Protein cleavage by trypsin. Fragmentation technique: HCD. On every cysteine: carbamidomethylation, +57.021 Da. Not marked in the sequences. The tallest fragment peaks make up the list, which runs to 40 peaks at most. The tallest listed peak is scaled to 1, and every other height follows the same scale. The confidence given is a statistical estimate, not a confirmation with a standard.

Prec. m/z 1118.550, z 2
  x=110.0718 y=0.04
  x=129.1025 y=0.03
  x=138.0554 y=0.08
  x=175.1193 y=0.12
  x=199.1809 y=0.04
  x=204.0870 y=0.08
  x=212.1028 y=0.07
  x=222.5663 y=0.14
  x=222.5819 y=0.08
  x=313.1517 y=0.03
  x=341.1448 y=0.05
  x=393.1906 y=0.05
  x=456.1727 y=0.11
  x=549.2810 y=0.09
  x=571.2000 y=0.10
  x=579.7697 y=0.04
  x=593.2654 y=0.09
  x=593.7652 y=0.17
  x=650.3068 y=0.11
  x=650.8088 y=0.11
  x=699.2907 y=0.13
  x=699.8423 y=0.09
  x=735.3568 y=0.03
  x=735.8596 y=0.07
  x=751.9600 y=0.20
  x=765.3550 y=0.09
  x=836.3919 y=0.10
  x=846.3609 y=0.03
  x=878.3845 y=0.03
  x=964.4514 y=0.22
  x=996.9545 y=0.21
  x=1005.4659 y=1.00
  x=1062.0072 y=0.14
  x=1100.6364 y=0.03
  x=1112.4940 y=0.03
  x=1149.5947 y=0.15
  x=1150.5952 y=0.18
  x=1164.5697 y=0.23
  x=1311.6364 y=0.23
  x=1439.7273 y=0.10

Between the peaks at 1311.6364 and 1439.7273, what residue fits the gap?
The step is 128.0909; lysine (K) has residue mass 128.0950 and matches it.

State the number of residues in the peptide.
The peptide has 20 residues.

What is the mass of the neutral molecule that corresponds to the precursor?
Neutral mass = 2 × (m/z − 1.00728) = 2235.085 Da.

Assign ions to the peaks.
175.1193 y1+, 393.1906 y3+, 549.2810 y5+, 765.3550 y7+, 836.3919 y8+, 964.4514 y9+, 1164.5697 y11+, 1311.6364 y12+, 1439.7273 y13+, 1005.4659 y18++, 1062.0072 y19++, 996.9545 y18-NH3++, 199.1809 a2+, 212.1028 PN internal, 341.1448 PNE internal, 456.1727 PNED internal, 571.2000 PNEDD internal, 699.2907 PNEDDK internal

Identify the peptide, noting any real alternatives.
ILPNEDDKFTVQASEGVSMR
Reliability: 99%
Also possible: none

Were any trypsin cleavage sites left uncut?
1, C-terminal to K8.

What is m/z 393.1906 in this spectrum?
The ion at m/z 393.1906 is y3+, corresponding to the last 3 residues (SMR), charge 1+.